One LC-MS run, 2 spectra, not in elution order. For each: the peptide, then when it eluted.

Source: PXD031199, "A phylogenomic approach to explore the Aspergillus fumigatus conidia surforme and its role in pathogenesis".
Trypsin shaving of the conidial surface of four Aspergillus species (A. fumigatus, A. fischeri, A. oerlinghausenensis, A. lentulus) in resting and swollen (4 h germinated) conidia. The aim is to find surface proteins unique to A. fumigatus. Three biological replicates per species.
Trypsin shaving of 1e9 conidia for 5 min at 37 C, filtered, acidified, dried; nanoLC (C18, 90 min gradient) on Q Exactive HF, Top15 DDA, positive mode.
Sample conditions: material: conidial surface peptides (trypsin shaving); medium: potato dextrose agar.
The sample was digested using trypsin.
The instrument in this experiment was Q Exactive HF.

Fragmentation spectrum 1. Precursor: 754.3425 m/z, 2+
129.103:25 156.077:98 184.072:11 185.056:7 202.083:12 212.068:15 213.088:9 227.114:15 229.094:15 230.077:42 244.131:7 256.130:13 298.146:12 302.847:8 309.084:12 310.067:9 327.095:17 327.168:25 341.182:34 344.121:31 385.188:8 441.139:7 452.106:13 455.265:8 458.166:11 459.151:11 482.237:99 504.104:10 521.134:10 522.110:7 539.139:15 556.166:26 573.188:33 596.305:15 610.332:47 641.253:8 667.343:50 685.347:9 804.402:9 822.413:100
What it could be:
* NDNNDIPDKPSAAH (confidence 99%)
Fragment ions:
129.103 25 ?
156.077 98 y1
184.072 11 ?
185.056 7 ?
202.083 12 a2
212.068 15 b2-H2O
213.088 9 internal PD
227.114 15 y2
229.094 15 internal NN
230.077 42 b2
244.131 7 internal DK
256.130 13 internal PSA
298.146 12 ?
302.847 8 ?
309.084 12 ?
310.067 9 ?
327.095 17 b3-NH3
327.168 25 internal PSAA
341.182 34 internal PDK
344.121 31 b3
385.188 8 y4
441.139 7 b4-NH3
452.106 13 ?
455.265 8 ?
458.166 11 b4
459.151 11 internal DNND
482.237 99 y5
504.104 10 ?
521.134 10 ?
522.110 7 ?
539.139 15 ?
556.166 26 b5-NH3
573.188 33 b5
596.305 15 internal PDKPSA
610.332 47 y6
641.253 8 ?
667.343 50 ?
685.347 9 ?
804.402 9 y8-H2O
822.413 100 y8
RT: 22.3 min

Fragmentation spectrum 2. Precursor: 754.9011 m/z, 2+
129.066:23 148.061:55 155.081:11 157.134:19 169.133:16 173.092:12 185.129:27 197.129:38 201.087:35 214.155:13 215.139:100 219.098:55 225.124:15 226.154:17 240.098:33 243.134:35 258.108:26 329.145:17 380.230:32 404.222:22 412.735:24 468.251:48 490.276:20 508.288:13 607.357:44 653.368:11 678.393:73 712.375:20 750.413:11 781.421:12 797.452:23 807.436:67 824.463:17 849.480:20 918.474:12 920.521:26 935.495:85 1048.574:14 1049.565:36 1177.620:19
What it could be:
* ELPGPKQVAEQLAE (confidence 99%)
Fragment ions:
129.066 23 ?
148.061 55 y1
155.081 11 ?
157.134 19 ?
169.133 16 ?
173.092 12 ?
185.129 27 ?
197.129 38 ?
201.087 35 y2-H2O
214.155 13 ?
215.139 100 a2
219.098 55 y2
225.124 15 b2-H2O
226.154 17 ?
240.098 33 ?
243.134 35 b2
258.108 26 ?
329.145 17 internal AEQ
380.230 32 internal PGPK
404.222 22 ?
412.735 24 ?
468.251 48 ?
490.276 20 ?
508.288 13 internal PGPKQ
607.357 44 internal PGPKQV
653.368 11 ?
678.393 73 ?
712.375 20 ?
750.413 11 b7
781.421 12 ?
797.452 23 ?
807.436 67 ?
824.463 17 ?
849.480 20 b8
918.474 12 ?
920.521 26 b9
935.495 85 ?
1048.574 14 ?
1049.565 36 b10
1177.620 19 b11
RT: 49.9 min